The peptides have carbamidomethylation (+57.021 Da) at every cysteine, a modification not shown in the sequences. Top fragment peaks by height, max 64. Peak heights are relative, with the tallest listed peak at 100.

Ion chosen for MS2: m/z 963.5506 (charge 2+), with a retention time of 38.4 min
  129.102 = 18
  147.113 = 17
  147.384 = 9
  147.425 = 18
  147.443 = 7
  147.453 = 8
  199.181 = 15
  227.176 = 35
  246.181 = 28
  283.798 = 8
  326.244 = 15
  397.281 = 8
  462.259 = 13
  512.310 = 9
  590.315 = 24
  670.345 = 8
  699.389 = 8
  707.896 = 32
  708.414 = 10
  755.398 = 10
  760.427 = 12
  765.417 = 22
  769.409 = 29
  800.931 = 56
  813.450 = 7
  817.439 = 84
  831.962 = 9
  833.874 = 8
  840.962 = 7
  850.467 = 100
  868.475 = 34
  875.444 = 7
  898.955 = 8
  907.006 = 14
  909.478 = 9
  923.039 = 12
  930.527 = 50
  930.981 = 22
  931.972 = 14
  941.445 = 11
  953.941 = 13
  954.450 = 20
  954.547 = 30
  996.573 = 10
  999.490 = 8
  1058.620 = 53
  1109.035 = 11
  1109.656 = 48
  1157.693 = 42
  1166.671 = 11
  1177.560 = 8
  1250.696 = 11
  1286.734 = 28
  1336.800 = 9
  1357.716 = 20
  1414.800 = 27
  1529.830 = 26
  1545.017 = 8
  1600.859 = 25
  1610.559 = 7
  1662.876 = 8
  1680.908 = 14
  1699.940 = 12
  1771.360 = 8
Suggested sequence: ILVADQEVKIGGIGASEVK
Estimated confidence: 99%
Also possible: none
Mass error: +1.7 ppm | Observed mass: 1925.087 Da
Peak annotations: 147.113 [y1], 246.181 [y2], 462.259 [y4], 590.315 [y6], 760.427 [y8], 817.439 [y9], 930.527 [y10], 1058.620 [y11], 1157.693 [y12], 1286.734 [y13], 1414.800 [y14], 707.896 [y14²⁺], 1529.830 [y15], 765.417 [y15²⁺], 1600.859 [y16], 800.931 [y16²⁺], 1699.940 [y17], 850.467 [y17²⁺], 907.006 [y18²⁺], 227.176 [b2], 326.244 [b3], 397.281 [b4], 512.310 [b5], 769.409 [b7], 868.475 [b8], 996.573 [b9], 1109.656 [b10], 1166.671 [b11], 1336.800 [b13], 1680.908 [b17], 840.962 [b17²⁺], 129.102 [y1-H2O], 699.389 [y14-NH3²⁺], 831.962 [b17-H2O²⁺], 199.181 [a2], 954.547 [prec-H2O²⁺]

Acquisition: The sample: run type: standard. Acquired with HCD fragmentation. The sample consists of synthetic peptides.